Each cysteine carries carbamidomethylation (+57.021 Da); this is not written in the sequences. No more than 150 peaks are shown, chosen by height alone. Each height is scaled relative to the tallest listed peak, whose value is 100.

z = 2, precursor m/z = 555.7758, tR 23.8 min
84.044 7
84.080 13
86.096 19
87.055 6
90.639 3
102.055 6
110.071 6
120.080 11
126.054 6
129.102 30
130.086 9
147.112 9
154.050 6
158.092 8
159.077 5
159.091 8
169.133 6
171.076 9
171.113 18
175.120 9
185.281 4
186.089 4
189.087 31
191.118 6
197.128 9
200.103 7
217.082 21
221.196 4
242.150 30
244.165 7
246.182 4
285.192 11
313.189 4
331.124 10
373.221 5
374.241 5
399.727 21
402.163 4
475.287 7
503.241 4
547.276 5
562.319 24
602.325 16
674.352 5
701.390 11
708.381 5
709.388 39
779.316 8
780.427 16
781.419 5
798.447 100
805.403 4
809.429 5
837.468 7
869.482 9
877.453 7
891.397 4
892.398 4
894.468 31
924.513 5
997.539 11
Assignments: 147.112 -> y1 +K; 246.182 -> y2 +V; 374.241 -> y4 +GA; 475.287 -> y5 +T; 562.319 -> y6 +S; 709.388 -> y7 +F; 780.427 -> y8 +A; 894.468 -> y9 +N; 217.082 -> b2 +SE; 331.124 -> b3 +N; 402.163 -> b4 +A; 129.102 -> y1-H2O; 130.086 -> y1-NH3; 189.087 -> a2; 84.044 -> imm E-H2O; 84.080 -> imm K-NH3; 87.055 -> imm N; 102.055 -> imm E; 120.080 -> imm F
Ranked matches:
* SENAFSTGAVK	very high, 99%
Chemical formula: C47H75N13O18
Mass error: +1.6 ppm
Bonds covered: 8 of 10
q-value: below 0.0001
Taxon: Toxoplasma gondii
Neutral mass: 1109.537 Da

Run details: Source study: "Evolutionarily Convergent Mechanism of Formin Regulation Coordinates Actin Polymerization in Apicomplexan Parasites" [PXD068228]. The biological material was derived from Toxoplasma gondii ME49. Experimental condition: strain: ME49; extract: in-gel tryptic digest. Enzymatic digestion was performed using trypsin. Analysis was carried out on Orbitrap Eclipse.